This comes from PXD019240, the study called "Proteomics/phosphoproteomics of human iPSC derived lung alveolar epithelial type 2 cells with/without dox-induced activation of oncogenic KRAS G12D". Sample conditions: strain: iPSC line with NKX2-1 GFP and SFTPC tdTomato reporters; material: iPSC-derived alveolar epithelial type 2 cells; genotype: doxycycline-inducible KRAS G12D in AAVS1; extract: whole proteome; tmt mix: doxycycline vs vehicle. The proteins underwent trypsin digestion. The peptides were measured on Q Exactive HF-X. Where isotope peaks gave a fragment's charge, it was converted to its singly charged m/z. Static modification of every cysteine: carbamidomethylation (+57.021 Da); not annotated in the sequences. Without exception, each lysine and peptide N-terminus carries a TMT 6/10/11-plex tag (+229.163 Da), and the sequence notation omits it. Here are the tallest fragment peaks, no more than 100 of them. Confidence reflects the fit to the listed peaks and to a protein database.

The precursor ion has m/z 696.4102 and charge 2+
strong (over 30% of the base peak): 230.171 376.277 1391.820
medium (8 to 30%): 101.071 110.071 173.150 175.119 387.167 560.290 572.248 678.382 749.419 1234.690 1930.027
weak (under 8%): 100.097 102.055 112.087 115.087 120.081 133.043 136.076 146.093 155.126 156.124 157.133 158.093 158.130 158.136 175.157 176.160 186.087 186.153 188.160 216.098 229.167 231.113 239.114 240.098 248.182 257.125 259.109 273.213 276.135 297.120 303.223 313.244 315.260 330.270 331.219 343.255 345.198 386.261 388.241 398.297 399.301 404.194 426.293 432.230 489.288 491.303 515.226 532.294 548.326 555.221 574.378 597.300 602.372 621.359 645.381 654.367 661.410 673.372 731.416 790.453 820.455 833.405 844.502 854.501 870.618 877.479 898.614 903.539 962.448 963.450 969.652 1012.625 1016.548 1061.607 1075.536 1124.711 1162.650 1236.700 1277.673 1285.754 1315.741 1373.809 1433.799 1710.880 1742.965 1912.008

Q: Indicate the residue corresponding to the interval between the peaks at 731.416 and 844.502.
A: Here the gap is 113.086, a match for leucine or isoleucine (L/I) with its residue mass of 113.084.

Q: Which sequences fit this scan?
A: TGTLELGDK (firm)

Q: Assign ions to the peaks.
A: y1 (376.28), y2 (491.30), y3 (548.33), y4 (661.41), y5 (790.45), y6 (903.54), y8 (1061.61), b1 (331.22), b2 (388.24), b3 (489.29), b4 (602.37), b5 (731.42), b6 (844.50), b8 (1016.55), a1 (303.22), a4 (574.38), parent (1391.82), imm. E (102.06), cleaved tag (230.17)

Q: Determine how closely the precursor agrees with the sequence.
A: The theoretical value, m/z 696.4109, yields a relative error of -1.1 ppm.

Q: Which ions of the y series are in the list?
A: y1, y2, y3, y4, y5, y6 and y8.

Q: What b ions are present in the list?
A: b1, b2, b3, b4, b5, b6 and b8.

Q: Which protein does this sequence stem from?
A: Glutamate receptor-interacting protein 1 (GRIP1, Q9Y3R0), residues 614 to 622.